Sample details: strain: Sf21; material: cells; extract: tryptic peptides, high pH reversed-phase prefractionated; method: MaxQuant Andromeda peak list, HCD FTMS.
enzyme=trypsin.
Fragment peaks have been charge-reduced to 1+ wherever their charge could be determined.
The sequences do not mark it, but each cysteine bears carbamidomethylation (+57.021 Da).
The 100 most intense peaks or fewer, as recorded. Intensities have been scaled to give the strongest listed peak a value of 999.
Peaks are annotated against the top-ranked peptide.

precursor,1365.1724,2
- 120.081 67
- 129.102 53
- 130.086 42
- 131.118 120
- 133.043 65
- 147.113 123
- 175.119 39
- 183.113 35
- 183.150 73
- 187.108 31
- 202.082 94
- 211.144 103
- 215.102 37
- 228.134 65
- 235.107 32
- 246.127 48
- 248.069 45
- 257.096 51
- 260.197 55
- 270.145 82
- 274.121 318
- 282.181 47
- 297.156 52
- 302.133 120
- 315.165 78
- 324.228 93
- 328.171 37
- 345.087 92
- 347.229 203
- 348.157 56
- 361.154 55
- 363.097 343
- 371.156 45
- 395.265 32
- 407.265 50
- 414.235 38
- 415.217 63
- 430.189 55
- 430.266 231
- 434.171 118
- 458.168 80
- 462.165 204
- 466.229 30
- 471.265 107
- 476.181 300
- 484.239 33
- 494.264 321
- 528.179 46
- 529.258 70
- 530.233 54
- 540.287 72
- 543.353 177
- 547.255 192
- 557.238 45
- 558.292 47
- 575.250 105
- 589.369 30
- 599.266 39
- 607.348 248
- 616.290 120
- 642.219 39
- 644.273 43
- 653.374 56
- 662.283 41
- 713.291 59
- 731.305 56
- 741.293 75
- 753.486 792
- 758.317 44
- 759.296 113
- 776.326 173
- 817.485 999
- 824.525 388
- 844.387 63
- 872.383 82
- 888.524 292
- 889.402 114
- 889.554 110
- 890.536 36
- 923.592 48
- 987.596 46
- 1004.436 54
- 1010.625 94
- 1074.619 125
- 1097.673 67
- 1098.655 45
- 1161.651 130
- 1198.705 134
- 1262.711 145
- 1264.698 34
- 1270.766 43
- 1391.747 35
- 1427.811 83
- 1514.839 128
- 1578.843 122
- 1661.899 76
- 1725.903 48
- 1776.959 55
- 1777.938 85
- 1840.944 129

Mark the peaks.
{"147.113": "y1", "260.197": "y2", "347.229": "y3", "494.264": "y4", "607.348": "y5", "817.485": "y7", "888.524": "y8", "987.596": "y9", "1074.619": "y10", "1161.651": "y11", "1262.711": "y12", "1578.843": "y15", "1725.903": "y16", "1840.944": "y17", "274.121": "b2", "361.154": "b3", "476.181": "b4", "575.250": "b5", "662.283": "b6", "776.326": "b7", "889.402": "b8", "1004.436": "b9", "129.102": "y1-H2O", "130.086": "y1-NH3", "430.266": "y4-CH4SO", "543.353": "y5-CH4SO", "753.486": "y7-CH4SO", "824.525": "y8-CH4SO", "923.592": "y9-CH4SO", "1010.625": "y10-CH4SO", "1198.705": "y12-CH4SO", "1427.811": "y14-CH4SO", "1514.839": "y15-CH4SO", "458.168": "b4-H2O", "557.238": "b5-H2O", "644.273": "b6-H2O", "758.317": "b7-H2O", "759.296": "b7-NH3", "872.383": "b8-NH3", "246.127": "a2", "547.255": "a5", "183.150": "int(PI-CO)", "187.108": "int(VS)", "202.082": "int(SN)", "211.144": "int(PI)", "215.102": "int(DV)", "228.134": "int(NI)", "235.107": "int(FS)", "248.069": "int(CS)", "282.181": "int(API)", "297.156": "int(SNI-H2O)", "302.133": "int(SDV)", "315.165": "int(SNI)", "324.228": "int(PII)", "345.087": "int(CSD-H2O)", "348.157": "int(IM[+15.9949]S)", "363.097": "int(CSD)", "395.265": "int(APII)", "414.235": "int(VSNI)", "462.165": "int(CSDV)", "471.265": "int(PIIM[+15.9949])", "558.292": "int(PIIM[+15.9949]S)", "120.081": "Imm-F", "133.043": "Imm-C(cam)"}

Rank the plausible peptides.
{"LCSDVSNIDFSTQTSSVAPIIM[+15.9949]SIK": 0.99}